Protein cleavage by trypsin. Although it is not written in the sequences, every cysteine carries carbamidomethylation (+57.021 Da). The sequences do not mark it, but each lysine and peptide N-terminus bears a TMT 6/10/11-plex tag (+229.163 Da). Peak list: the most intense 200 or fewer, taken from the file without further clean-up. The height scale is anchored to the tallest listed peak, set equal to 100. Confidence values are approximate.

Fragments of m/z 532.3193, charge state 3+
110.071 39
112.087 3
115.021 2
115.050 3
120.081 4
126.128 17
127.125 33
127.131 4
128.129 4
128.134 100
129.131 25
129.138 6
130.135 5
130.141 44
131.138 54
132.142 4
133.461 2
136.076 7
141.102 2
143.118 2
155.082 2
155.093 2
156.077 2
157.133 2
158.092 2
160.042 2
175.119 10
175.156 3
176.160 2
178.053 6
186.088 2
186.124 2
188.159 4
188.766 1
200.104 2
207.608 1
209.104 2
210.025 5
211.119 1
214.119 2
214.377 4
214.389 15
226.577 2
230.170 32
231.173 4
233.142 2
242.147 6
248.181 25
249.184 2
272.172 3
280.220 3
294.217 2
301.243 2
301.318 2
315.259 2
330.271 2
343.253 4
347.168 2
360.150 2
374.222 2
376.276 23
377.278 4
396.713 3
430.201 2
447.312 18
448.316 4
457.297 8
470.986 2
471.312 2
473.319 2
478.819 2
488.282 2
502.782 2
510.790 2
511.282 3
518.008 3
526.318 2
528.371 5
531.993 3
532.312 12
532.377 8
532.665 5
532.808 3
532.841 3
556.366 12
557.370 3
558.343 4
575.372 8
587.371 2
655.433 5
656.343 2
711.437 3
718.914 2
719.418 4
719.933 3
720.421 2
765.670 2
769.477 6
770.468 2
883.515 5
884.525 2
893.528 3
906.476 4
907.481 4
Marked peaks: 376.28 is y1, 447.31 is y2, 575.37 is y3, 343.25 is b1, 457.30 is b2, 556.37 is b3, 655.43 is b4, 769.48 is b5, 883.52 is b6, 510.79 is b7++, 558.34 is y3-NH3, 315.26 is a1, 528.37 is a3, 526.32 is precursor-H2O+++, 110.07 is imm(H), 230.17 is whole tag, 126.13 is reporter, 127.13 is reporter, 127.13 is reporter, 128.13 is reporter, 128.13 is reporter, 129.13 is reporter, 129.14 is reporter, 130.14 is reporter, 130.14 is reporter, 131.14 is reporter, 132.14 is reporter M+1, 231.17 is whole tag M+1, 377.28 is y1 M+1, 448.32 is y2 M+1, 557.37 is b3 M+1, 884.53 is b6 M+1
Interpretation: INVVNNHQAK
Probability: 0.99
Mods: only the fixed ones | Calculated mass: 1593.9357 Da | Bond coverage: 9 of 9 | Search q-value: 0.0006 | Species: Homo sapiens